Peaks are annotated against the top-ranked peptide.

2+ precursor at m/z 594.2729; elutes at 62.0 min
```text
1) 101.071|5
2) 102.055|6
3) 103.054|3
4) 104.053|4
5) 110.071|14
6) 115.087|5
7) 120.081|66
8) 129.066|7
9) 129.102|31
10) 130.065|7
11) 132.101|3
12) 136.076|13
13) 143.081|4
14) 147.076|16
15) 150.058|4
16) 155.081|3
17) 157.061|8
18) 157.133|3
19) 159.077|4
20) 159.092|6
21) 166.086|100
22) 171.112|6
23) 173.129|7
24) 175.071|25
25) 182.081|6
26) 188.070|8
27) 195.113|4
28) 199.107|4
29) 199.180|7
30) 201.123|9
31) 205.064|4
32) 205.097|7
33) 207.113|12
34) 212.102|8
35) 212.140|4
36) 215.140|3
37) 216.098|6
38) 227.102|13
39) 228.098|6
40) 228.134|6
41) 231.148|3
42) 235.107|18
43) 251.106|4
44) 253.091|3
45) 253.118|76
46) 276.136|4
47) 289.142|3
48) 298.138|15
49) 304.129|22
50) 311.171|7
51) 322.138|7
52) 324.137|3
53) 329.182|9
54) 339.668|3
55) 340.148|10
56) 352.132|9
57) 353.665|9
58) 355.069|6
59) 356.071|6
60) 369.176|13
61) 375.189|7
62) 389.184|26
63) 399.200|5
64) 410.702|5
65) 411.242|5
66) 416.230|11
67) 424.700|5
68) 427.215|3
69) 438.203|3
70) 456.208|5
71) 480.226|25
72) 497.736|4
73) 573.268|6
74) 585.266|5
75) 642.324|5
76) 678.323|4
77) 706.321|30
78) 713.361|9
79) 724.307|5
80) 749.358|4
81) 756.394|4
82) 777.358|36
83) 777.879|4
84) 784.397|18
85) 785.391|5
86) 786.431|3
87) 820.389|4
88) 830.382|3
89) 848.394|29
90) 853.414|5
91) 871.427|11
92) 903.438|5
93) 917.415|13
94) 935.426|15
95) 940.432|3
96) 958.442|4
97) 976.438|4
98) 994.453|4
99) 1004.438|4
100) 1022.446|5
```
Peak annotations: 102.055 [immonium E]; 104.053 [immonium M]; 115.087 [internal AA-CO]; 120.081 [immonium F]; 143.081 [internal AA]; 147.076 [internal SS-CO]; 157.061 [internal SS-H2O]; 159.077 [internal AS]; 166.086 [y1]; 175.071 [internal SS]; 199.107 [internal PE-CO]; 205.064 [internal M[+15.9949]G]; 205.097 [internal GF]; 212.140 [b2-CH4SO]; 227.102 [internal PE]; 235.107 [y2-H2O]; 253.118 [y2]; 276.136 [b2]; 289.142 [b5^2+]; 298.138 [internal PEA]; 322.138 [y3-H2O]; 340.148 [y3]; 352.132 [internal M[+15.9949]GF]; 353.665 [b6^2+]; 369.176 [internal PEAA]; 389.184 [b7^2+]; 416.230 [b4-CH4SO]; 424.700 [b8^2+]; 456.208 [internal PEAAS]; 480.226 [b4]; 585.266 [p-H2O^2+]; 642.324 [b6-CH4SO]; 678.323 [a6]; 706.321 [b6]; 713.361 [b7-CH4SO]; 749.358 [a7]; 777.358 [b7]; 784.397 [b8-CH4SO]; 830.382 [b8-H2O]; 848.394 [b8]; 871.427 [b9-CH4SO]; 917.415 [b9-H2O]; 935.426 [b9]; 1004.438 [b10-H2O]
Putative IDs:
1) KM[+15.9949]GFPEAASSF - 99%
Calculated monoisotopic mass: 1186.5329 Da; Precursor mass error: -1.4 ppm; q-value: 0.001; From protein: Sterol carrier protein 2 (SCP2, P22307); Organism: Homo sapiens; Precursor neutral mass: 1186.531 Da

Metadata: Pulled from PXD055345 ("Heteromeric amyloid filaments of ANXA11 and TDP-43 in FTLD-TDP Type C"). Taxonomy: Homo sapiens. Conditions of this sample: material: prefrontal cortex, sarkosyl-insoluble filament extract; clinical group: FTLD-TDP type C; extract: sarkosyl-insoluble, chymotrypsin digest; fraction: 2. Cleavage enzyme: chymotrypsin. Which instrument and fragmentation? Q Exactive Plus and HCD.